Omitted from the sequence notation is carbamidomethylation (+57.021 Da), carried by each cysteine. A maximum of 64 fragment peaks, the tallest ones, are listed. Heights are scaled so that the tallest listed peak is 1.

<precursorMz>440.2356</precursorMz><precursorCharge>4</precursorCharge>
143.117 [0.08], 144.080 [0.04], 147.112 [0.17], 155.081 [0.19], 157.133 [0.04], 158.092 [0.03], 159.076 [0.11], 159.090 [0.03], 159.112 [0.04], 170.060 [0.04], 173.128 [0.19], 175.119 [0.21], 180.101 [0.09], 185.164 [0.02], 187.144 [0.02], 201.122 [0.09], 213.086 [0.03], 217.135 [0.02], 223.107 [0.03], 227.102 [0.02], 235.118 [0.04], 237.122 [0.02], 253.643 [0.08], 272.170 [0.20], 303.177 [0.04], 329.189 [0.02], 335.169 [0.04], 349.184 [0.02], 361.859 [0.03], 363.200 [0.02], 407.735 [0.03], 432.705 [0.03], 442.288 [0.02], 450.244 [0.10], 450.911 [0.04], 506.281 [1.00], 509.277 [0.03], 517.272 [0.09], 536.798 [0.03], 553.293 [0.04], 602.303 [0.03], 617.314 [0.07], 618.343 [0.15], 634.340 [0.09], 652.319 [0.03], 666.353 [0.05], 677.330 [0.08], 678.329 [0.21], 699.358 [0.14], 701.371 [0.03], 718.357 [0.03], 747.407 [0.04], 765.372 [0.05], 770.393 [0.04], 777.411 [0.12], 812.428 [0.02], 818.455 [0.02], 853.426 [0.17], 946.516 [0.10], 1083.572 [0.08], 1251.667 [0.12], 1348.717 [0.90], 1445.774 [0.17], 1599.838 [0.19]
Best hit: GTPGPPPAHGAALQPHPR 0.99
Mods: none; Elemental formula: C78H120N26O21; Error: +0.7 ppm; Cleavages seen: 11 of 17; Protein: Thyroid receptor-interacting protein 6 (TRIP6, Q15654); Location: 26-43; Species: Homo sapiens; Residues the ladder does not order: G1-T2, P3-G4, P7-A8, G10-A11, A12-L13, P15-H16
Fragment assignments: PG internal 155.081, y1-NH3 158.092, b2 159.076, y1 175.119, PH internal 235.118, y4++ 253.643, y2 272.170, PGPP internal 349.184, y10+++ 361.859, PPPA internal 363.200, y13+++ 450.244, y4 506.281, PGPPPA internal 517.272, y5-NH3 617.314, y5 634.340, b15-H2O++ 666.353, y7 818.455, y9 946.516, y10 1083.572, y12 1251.667, y13 1348.717, y14 1445.774, y16 1599.838

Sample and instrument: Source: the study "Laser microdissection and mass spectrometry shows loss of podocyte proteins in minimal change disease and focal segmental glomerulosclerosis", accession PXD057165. Sample from Homo sapiens. Observational proteomic study comparing podocyte proteins in laser-microdissected glomeruli from kidney biopsies of adults with minimal change disease and primary focal segmental glomerulosclerosis against membranous nephropathy (proteinuric control) and time-zero kidney transplant biopsies (nonproteinuric control). Each case was processed and analysed separately by label-free LC-MS/MS. Conditions of this sample: material: kidney glomeruli (laser-microdissected, FFPE biopsy); clinical group: membranous nephropathy. The proteins had been digested by trypsin. Spectra were acquired on Q Exactive.